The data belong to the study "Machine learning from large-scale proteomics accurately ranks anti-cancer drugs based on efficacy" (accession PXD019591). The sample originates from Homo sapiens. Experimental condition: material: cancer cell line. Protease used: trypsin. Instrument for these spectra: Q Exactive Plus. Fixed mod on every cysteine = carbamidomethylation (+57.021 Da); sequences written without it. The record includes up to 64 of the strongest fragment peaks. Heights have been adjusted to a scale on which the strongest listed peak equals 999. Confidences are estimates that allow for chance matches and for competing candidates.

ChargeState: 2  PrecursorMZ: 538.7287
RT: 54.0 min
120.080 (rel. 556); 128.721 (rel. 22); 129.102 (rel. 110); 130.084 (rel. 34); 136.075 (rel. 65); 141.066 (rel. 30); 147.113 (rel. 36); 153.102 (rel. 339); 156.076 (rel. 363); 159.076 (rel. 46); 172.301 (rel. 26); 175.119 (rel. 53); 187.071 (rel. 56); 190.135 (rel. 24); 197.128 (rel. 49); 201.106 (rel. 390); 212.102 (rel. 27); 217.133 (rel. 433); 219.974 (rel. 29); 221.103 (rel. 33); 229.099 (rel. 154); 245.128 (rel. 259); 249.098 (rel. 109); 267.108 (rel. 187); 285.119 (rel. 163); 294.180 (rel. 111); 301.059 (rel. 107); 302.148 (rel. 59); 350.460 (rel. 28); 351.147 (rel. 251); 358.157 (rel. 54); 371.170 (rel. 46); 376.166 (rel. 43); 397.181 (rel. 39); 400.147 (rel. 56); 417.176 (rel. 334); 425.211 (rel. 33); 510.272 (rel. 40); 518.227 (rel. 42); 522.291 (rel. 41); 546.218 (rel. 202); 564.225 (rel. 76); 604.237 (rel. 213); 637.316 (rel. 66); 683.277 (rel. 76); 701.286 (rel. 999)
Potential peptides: {"FPMPGFDEH": "99%"}
Formula: C50H65N11O14S | Monoisotopic mass: 1075.4433 Da | Precursor error: -0.4 ppm | Intensity explained: 74% | Backbone bonds with an ion: 6 of 8 | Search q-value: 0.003 | From protein: Serine hydroxymethyltransferase, mitochondrial (SHMT2, P34897) | Residues: 496-504 | Organism: Homo sapiens | Neutral mass: 1075.443 Da | Order not fixed by the main ion series: F1-P2, G5-F6
Annotated peaks:
120.08	imm(F)
156.08	y1
201.11	internal PM-CO
217.13	a2
229.10	internal PM
245.13	b2
267.11	y2-H2O
285.12	y2
302.15	internal PGF
351.15	y6++
358.16	b3-H2O
376.17	b3
400.15	y3
417.18	internal PGFD
546.22	internal PGFDE
604.24	y5
683.28	y6-H2O
701.29	y6